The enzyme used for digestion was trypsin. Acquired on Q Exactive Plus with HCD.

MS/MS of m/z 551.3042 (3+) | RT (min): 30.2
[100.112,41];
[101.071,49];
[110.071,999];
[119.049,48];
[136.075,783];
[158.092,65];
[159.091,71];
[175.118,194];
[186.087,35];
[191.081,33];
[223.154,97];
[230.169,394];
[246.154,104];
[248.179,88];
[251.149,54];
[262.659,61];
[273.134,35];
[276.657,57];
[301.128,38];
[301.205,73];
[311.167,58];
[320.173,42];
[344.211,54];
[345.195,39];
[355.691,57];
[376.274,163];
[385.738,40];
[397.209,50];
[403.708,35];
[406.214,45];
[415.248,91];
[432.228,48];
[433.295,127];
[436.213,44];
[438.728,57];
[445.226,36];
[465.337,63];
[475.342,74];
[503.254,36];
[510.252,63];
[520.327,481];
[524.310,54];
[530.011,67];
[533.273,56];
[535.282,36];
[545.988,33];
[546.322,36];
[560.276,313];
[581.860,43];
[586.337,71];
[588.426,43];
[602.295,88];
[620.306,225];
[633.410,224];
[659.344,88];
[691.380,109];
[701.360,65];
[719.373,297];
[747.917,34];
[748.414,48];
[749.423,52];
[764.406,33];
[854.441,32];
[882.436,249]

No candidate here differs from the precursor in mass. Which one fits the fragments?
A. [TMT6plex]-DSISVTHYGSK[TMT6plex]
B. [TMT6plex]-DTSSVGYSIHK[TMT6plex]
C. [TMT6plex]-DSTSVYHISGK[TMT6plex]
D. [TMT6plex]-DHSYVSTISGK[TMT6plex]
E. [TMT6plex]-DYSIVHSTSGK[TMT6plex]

C fits best.

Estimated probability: 99%
Fragment ions: 110.071 -> immonium H; 136.075 -> immonium Y; 223.154 -> int. HI-CO; 230.169 -> cleaved tag; 251.149 -> int. HI; 273.134 -> int. YH-CO; 301.128 -> int. YH; 345.195 -> b1; 376.274 -> y1; 385.738 -> y5^2; 432.228 -> b2; 433.295 -> y2; 510.252 -> b7^2; 520.327 -> y3; 533.273 -> b3; 602.295 -> b4-H2O; 620.306 -> b4; 633.410 -> y4; 691.380 -> a5; 701.360 -> b5-H2O; 719.373 -> b5; 854.441 -> a6; 882.436 -> b6